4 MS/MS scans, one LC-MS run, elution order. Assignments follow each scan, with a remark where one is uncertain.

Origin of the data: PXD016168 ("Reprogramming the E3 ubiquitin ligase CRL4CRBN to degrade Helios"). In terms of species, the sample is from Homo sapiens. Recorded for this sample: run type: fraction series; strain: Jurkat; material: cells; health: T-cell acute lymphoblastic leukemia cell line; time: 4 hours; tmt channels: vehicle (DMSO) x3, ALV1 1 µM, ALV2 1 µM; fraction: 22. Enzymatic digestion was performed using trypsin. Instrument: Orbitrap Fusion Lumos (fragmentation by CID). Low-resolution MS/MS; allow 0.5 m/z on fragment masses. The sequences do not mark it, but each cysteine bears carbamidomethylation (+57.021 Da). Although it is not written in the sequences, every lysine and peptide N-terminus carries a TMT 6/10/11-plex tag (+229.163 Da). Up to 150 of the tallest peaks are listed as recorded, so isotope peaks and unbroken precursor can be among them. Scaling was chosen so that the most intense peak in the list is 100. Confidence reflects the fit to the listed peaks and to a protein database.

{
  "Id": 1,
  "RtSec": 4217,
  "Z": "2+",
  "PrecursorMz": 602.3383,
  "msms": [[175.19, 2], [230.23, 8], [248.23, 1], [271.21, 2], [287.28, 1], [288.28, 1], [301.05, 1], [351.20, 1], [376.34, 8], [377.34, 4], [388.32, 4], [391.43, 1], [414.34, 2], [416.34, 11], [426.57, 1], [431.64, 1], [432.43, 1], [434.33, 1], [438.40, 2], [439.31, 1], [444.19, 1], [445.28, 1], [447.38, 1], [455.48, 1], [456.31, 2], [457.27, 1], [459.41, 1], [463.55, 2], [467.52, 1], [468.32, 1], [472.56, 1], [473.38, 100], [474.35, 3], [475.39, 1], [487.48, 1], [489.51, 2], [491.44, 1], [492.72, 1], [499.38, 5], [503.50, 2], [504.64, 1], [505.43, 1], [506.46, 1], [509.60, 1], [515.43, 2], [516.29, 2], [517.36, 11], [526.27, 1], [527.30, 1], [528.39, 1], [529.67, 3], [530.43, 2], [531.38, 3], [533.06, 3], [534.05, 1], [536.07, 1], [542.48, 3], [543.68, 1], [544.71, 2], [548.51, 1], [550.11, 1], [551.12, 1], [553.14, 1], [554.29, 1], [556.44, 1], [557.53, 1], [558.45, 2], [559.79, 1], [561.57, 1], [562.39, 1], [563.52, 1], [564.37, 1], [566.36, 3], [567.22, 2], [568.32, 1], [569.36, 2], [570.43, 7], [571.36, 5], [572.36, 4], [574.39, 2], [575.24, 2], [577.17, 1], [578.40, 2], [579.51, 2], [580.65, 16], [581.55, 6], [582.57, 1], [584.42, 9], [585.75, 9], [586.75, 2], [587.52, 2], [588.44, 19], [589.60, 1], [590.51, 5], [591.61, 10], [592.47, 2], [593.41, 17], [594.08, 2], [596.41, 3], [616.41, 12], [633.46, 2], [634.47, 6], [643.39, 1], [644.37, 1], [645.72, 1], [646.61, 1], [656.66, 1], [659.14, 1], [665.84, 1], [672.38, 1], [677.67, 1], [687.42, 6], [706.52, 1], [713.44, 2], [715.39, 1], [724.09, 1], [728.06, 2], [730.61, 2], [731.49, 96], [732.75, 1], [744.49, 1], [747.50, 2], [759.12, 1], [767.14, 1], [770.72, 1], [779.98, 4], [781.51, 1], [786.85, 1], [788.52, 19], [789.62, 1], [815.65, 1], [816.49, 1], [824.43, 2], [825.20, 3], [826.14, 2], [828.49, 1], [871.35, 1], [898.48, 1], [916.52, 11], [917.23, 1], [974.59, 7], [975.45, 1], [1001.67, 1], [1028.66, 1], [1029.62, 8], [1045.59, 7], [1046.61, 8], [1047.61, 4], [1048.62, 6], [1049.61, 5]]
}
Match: WTVN[Deamidated]GQLR
How sure: probable
Lower-ranked matches: WTVNGQ[Deamidated]LR, outside chance
Localization is not certain.
Elemental formula: C51[13C]4H87N14[15N]O15
Monoisotopic mass: 1202.6611 Da
Share of listed intensity explained: 53%
Cleavages seen: 5 of 7
Precursor neutral mass: 1202.662 Da
Identified fragments (top candidate):
- y2-NH3, 271.21
- a1, 388.32
- y3 or b1, 416.34
- y4-NH3, 456.31
- y4, 473.38
- y4 isotope, 474.35
- a2, 489.51
- b2-H2O, 499.38
- b2, 517.36
- a3 or y5, 588.44
- precursor-H2O++, 593.41
- b3, 616.41
- y6, 687.42
- b4, 731.49
- y7 or b5, 788.52
- b6, 916.52
- b7, 1029.62

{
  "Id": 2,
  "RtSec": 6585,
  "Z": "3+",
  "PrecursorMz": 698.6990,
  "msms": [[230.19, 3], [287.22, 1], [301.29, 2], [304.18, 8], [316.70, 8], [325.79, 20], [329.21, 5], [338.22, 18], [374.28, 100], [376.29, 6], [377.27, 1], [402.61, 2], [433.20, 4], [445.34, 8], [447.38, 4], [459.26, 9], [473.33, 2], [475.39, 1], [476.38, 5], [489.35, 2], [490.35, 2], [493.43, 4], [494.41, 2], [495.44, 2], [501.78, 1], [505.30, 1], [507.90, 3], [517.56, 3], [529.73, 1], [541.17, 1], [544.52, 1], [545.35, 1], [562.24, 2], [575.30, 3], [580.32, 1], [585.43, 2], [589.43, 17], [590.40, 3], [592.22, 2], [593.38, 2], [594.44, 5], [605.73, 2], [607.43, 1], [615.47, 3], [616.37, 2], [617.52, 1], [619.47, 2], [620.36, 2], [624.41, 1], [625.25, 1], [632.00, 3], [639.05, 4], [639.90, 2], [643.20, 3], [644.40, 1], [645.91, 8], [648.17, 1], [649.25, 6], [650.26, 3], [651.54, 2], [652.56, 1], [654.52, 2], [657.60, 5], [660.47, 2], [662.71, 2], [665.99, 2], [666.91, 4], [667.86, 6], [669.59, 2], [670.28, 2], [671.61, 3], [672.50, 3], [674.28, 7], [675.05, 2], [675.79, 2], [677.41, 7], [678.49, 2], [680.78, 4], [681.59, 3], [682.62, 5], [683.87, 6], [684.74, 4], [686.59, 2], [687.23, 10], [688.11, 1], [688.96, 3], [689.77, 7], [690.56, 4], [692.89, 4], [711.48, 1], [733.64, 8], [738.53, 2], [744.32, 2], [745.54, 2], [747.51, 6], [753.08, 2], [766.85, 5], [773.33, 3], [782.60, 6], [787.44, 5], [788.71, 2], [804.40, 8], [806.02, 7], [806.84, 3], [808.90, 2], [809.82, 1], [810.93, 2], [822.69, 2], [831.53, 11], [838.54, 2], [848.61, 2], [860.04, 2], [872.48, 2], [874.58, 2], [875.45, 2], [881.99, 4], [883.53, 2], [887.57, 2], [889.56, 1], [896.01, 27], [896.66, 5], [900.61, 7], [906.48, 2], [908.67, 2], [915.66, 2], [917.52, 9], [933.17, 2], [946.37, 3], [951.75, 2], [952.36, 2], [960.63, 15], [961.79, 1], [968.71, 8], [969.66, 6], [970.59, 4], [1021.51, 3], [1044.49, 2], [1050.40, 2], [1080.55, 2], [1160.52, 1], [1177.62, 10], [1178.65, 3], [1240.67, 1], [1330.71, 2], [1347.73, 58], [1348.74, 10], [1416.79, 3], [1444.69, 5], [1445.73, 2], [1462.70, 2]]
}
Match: VFRN[Deamidated]GIPYLNQEEER
How sure: secure
Elemental formula: C90[13C]4H145N24[15N]O29
Monoisotopic mass: 2093.0745 Da
Share of listed intensity explained: 44%
Cleavages seen: 9 of 14
Precursor neutral mass: 2093.075 Da
Identified fragments:
- a1, 301.29
- y2, 304.18
- b1, 329.21
- b4++, 374.28
- y3, 433.20
- y7++ or b6++, 459.26
- b2, 476.38
- b7++, 507.90
- y9++ or b8++, 589.43
- b9++ or y10++, 645.91
- b4, 747.51
- y6, 804.40
- b12++, 831.53
- y14++, 883.53
- b13++, 896.01
- b6 or y7, 917.52
- b14++, 960.63
- y9, 1177.62
- y9 isotope, 1178.65
- y11, 1347.73
- y11 isotope, 1348.74

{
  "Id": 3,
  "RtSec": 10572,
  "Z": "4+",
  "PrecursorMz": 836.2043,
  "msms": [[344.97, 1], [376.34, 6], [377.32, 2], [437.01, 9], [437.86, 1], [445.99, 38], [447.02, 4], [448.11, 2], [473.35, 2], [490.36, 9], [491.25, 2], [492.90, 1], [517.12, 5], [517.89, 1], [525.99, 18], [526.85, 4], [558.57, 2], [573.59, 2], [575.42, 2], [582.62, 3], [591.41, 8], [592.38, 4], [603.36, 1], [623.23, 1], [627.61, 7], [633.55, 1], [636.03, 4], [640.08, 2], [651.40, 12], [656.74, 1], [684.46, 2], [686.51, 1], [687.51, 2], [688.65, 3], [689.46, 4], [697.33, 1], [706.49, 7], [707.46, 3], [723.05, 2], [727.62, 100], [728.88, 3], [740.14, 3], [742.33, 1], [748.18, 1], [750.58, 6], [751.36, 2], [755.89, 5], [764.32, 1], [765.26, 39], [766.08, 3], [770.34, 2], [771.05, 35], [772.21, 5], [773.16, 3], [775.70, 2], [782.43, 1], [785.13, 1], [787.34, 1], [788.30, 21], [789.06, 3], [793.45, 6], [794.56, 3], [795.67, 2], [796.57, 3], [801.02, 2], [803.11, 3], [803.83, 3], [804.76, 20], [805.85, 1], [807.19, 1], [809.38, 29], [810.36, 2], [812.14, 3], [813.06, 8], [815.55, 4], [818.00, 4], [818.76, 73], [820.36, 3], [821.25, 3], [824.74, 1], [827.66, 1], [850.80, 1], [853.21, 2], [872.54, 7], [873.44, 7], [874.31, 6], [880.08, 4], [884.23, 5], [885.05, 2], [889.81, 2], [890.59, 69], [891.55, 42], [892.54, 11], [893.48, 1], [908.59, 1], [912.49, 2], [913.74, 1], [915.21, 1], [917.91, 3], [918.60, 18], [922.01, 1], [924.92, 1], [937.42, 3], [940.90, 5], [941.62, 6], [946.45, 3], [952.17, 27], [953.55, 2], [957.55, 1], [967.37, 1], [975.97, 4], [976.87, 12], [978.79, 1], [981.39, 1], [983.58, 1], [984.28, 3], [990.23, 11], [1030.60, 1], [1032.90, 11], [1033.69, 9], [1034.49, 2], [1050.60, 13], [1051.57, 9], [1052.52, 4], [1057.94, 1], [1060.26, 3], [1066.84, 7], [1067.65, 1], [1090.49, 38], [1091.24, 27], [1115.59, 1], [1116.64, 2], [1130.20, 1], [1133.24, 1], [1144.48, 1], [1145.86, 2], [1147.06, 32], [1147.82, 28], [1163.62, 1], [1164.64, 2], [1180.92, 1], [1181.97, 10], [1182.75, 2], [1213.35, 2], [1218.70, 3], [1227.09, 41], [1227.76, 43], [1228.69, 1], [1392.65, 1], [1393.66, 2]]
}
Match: Q[Ammonia-loss]VASHVGLHSASIPGILALDLCPSDTNK
How sure: favoured
Precursor neutral mass: 3340.788 Da
Identified fragments:
- y1, 376.34
- y1 isotope, 377.32
- y6++, 445.99
- y2, 490.36
- y2 isotope, 491.25
- y7++, 525.99
- y3, 591.41
- b18+++, 651.40
- y4, 706.49
- y4 isotope, 707.46
- b21+++, 765.26
- y5, 793.45
- y5 isotope, 794.56
- y6-H2O, 872.54
- b16++, 884.23
- y6, 890.59
- b19++, 1032.90
- y7, 1050.60
- y7 isotope, 1051.57
- b20++, 1090.49
- b21++, 1147.06
- b22++, 1227.09

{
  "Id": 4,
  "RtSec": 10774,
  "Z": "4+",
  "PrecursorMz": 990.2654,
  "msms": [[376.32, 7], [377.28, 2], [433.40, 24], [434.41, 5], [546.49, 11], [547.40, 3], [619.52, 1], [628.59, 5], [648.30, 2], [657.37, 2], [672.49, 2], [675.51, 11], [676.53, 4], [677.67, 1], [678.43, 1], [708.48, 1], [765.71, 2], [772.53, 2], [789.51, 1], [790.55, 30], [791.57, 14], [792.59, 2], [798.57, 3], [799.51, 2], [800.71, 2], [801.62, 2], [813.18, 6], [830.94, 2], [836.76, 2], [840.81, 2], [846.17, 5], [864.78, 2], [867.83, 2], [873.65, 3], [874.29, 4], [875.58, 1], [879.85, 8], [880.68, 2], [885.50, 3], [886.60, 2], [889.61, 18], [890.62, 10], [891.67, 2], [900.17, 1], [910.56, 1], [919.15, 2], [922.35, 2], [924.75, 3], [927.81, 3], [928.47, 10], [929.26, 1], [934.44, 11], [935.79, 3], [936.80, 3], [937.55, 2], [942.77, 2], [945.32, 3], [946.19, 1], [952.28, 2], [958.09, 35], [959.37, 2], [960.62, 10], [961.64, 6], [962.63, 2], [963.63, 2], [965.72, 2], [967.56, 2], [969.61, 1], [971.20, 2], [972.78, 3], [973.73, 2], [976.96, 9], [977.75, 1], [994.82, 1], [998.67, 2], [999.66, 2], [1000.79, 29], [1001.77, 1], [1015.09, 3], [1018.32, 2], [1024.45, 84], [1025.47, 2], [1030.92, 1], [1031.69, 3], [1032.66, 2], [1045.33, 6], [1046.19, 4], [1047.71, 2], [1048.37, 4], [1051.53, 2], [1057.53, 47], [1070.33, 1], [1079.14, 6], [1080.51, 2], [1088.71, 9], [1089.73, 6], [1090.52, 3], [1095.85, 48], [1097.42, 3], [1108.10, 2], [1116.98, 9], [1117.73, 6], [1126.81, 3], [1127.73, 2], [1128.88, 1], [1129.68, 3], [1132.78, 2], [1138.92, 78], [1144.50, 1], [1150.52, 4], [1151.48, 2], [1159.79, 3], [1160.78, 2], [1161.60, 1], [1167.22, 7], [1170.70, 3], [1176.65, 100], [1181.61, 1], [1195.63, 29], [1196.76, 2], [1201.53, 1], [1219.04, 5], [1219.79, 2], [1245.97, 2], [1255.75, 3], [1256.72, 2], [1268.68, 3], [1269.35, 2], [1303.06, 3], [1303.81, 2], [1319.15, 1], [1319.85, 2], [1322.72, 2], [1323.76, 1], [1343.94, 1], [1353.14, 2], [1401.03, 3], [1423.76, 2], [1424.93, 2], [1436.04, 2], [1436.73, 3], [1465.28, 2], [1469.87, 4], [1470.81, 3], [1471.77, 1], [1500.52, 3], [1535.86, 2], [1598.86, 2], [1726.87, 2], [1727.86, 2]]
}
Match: WS[Formyl]GPLSLQEVDEQPQHPLHVTYAGAAVDELGK
How sure: favoured
Lower-ranked matches: WSGPLS[Formyl]LQEVDEQPQHPLHVTYAGAAVDELGK, outside chance
Localization is not certain.
Precursor neutral mass: 3957.032 Da
Identified fragments (top candidate):
- y1, 376.32
- y1 isotope, 377.28
- y2, 433.40
- y2 isotope, 434.41
- y3, 546.49
- y3 isotope, 547.40
- y4, 675.51
- y4 isotope, 676.53
- y5-H2O, 772.53
- y5, 790.55
- y5 isotope, 791.57
- b5, 798.57
- b5 isotope, 799.51
- b6, 885.50
- b6 isotope, 886.60
- y6, 889.61
- y6 isotope, 890.62
- y16++, 935.79
- y7, 960.62
- y7 isotope, 961.64
- b24+++ or b15++, 976.96
- b7, 998.67
- y8, 1031.69
- y8 isotope, 1032.66
- y9, 1088.71
- y9 isotope, 1089.73
- y19++, 1116.98
- b8, 1126.81
- b8 isotope, 1127.73
- y10, 1159.79
- b9, 1255.75
- b9 isotope, 1256.72
- b11, 1469.87
- b11 isotope, 1470.81